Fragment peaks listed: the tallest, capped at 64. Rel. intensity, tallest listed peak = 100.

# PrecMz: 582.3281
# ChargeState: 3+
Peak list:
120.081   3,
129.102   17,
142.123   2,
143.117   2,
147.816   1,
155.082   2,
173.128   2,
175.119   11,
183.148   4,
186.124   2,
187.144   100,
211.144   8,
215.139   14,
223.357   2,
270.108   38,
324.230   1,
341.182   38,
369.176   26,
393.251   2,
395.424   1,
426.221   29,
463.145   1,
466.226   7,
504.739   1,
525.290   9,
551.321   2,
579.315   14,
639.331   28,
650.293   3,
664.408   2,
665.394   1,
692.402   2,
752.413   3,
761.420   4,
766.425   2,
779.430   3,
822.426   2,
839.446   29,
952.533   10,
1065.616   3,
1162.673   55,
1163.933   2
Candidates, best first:
#1 TIPGDVPLLSINVGGHR (0.99)
Calculated mass: 1743.9632 Da
Precursor mass error: -0.4 ppm
Intensity explained: 80%
Bond coverage: 10 of 16
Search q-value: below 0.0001
Species: Nitrososphaera viennensis
Peak assignments: {"175.119": "y1", "426.221": "y4", "525.290": "y5", "639.331": "y6", "752.413": "y7", "839.446": "y8", "952.533": "y9", "1065.616": "y10", "1162.673": "y11", "215.139": "b2", "822.426": "y8-17", "466.226": "b5-18", "187.144": "a2", "155.082": "internal PG", "183.148": "internal IP-28", "211.144": "internal IP", "270.108": "internal PGD", "324.230": "internal PLL", "369.176": "internal PGDV", "579.315": "internal PGDVPL"}

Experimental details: Sample source (organism): Nitrososphaera viennensis EN76. The sample: strain: EN76; material: cells; treatment: copper limitation (TETA chelator); time: 13 days; extract: TRIzol protein extract. Digestion of the proteins employed trypsin. The peptides were measured on Q Exactive Plus. The software merged each recognised isotope cluster into one peak at charge 1.